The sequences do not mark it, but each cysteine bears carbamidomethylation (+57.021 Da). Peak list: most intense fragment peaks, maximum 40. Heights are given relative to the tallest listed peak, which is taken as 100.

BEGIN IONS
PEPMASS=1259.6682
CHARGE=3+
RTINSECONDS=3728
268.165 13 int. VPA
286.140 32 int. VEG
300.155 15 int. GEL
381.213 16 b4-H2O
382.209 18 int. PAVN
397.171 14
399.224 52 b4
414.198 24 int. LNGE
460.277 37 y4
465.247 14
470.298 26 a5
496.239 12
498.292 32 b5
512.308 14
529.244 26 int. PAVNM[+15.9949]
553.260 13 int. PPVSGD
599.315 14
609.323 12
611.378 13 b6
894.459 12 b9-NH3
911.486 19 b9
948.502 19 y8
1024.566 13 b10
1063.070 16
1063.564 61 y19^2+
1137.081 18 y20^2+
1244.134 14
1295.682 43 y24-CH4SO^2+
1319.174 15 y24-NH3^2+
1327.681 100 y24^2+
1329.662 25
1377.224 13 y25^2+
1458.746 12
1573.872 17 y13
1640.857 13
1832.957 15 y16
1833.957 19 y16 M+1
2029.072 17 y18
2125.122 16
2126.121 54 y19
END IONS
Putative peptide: LVEGVLNGELVPAVNM[+15.9949]PPVSGDINQ[+0.9840]LRPYIDLAEK [very weak, 25%] or LVEGVLNGELVPAVNM[+15.9949]PPVSGDIN[+0.9840]QLRPYIDLAEK [very weak, 15%]
Measured neutral mass: 3775.983 Da

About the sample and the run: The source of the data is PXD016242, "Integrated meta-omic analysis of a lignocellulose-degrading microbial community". Experimental condition: organism: SEM1b microbial consortium (Ruminiclostridium thermocellum, Coprothermobacter proteolyticus, Methanothermobacter thermautotrophicus and others); material: cells from culture; medium: spruce cellulose medium; time: 23 h. Protease used: trypsin. Acquisition: HCD on Q Exactive.